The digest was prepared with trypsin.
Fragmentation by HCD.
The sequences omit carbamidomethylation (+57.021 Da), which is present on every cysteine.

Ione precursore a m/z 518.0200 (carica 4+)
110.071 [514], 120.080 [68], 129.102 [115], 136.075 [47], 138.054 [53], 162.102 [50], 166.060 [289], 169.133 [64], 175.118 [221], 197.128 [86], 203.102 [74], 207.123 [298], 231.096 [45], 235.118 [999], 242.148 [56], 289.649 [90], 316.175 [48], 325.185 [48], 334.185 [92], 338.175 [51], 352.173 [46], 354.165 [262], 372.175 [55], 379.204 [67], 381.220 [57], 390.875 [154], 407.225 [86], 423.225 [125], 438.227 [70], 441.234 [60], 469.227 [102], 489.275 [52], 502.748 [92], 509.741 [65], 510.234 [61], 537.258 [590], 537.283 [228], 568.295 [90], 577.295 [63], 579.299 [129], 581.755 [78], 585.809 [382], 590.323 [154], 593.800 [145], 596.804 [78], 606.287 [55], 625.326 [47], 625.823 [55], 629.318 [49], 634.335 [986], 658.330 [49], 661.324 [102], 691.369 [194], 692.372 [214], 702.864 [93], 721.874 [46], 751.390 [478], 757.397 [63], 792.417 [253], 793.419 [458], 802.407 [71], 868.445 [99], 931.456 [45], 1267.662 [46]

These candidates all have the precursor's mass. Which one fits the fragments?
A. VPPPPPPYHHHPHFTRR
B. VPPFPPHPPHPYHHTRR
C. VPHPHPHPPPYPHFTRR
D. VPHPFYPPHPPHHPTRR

VPHPHPHPPPYPHFTRR, candidate C.

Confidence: 99%
Ion assignments:
175.12	y1
407.23	y6(2+)
537.28	y8(2+)
585.81	y9(2+)
390.88	y9(3+)
1267.66	y10
634.34	y10(2+)
423.23	y10(3+)
702.86	y11(2+)
751.39	y12(2+)
868.45	y14(2+)
579.30	y14(3+)
197.13	b2
334.19	b3
568.30	b5
802.41	b7
577.30	y9-17(2+)
625.33	y10-18(2+)
625.82	y10-17(2+)
316.18	b3-18
169.13	a2
207.12	int PH-28
235.12	int PH
372.18	int HPH
469.23	int PHPH
110.07	immonium H
120.08	immonium F
136.08	immonium Y